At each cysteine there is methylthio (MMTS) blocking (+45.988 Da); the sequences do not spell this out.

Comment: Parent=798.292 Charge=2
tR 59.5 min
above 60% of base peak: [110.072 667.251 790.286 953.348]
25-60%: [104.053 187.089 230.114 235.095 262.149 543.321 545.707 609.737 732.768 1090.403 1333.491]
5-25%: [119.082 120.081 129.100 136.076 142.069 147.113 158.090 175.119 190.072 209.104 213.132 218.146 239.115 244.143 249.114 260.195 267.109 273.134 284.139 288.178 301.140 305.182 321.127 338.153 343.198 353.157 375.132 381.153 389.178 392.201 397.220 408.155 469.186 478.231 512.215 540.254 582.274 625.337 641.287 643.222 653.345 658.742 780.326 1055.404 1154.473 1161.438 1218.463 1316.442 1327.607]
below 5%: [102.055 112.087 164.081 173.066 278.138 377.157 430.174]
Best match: MMN(deam)GAHYCYSESR
Certainty: 99%
Bonds covered: 11 of 12
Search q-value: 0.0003
Precursor neutral mass: 1594.569 Da
Peak labels:
| m/z | ion |
|---|---|
| 953.348 | y7 |
| 667.251 | y11++ |
| 790.286 | y6 |
| 110.072 | imm(H) |
| 1333.491 | y11 |
| 545.707 | y8++ |
| 262.149 | y2 |
| 1090.403 | y8 |
| 235.095 | a2 |
| 609.737 | y10++ |
| 732.768 | y12++ |
| 104.053 | imm(M) |
| 244.143 | y2-H2O |
| 175.119 | y1 |
| 641.287 | y5 |
| 1218.463 | y10 |
| 381.153 | internal N(deam)GAH |
| 658.742 | y11-NH3++ |
| 478.231 | y4 |
| 209.104 | internal AH |
| 1161.438 | y9 |
| 158.090 | y1-NH3 |
| 136.076 | imm(Y) |
| 375.132 | internal MN(deam)GA |
| 112.087 | imm(R-NH3) |
| 102.055 | imm(E) |

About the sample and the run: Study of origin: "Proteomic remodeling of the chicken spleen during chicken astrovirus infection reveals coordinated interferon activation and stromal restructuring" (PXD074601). Sampled organism(s): Gallus gallus. Conditions of this sample: strain: specific-pathogen-free White Leghorn; material: spleen; time: 4 days post-infection. The proteins were cleaved with trypsin. Instrument of acquisition: Q Exactive.